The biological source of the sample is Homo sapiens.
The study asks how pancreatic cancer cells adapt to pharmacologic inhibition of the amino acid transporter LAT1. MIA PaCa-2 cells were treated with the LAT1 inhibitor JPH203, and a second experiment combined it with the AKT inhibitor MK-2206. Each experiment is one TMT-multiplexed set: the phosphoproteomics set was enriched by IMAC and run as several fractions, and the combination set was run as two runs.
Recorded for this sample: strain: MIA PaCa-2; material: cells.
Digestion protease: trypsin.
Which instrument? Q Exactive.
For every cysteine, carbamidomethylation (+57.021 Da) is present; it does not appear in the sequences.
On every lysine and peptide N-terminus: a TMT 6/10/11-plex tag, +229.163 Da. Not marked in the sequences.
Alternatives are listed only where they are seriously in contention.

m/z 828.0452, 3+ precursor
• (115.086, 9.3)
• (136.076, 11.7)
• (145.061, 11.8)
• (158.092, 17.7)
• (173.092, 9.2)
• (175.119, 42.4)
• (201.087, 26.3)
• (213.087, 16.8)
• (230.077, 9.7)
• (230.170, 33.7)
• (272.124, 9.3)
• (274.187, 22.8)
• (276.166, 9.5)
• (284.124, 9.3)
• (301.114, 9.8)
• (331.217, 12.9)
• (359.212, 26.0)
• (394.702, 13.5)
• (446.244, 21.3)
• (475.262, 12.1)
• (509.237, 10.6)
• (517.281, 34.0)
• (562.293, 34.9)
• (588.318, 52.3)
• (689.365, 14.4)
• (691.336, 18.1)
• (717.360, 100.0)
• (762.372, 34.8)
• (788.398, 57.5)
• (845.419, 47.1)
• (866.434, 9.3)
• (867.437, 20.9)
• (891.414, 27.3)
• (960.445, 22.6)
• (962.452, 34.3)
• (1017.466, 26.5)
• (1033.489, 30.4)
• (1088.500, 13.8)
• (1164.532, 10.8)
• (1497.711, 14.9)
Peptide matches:
  SEAAEAGN(+0.98)GAETMAAEAESAQTR 99%
Modifications: deamidation on N8; Chemical formula: C95[13C]4H161N28[15N]O43S; Error: +0.4 ppm; Explained intensity: 80%; Cleavages seen: 19 of 22; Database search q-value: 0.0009; From protein: A-kinase anchor protein 8 (AKAP8, O43823); Location: 644-666; Taxon: Homo sapiens; Measured neutral mass: 2481.114 Da
Fragment annotation: y1-NH3 (158.092), int EA-CO (173.092), y1 (175.119), int EA (201.087), int GN(+0.98)G (230.077), tag ion (230.170), int EAA (272.124), y2 (276.166), int AGN(+0.98)G (301.114), b2 (446.244), y4 (475.262), b3 (517.281), y5 (562.293), b4 (588.318), a5 (689.365), y6 (691.336), b5 (717.360), y7 (762.372), b6 (788.398), b7 (845.419), y8 (891.414), b8 (960.445), y9 (962.452), b9 (1017.466), y10 (1033.489), b10 (1088.500), y11 (1164.532)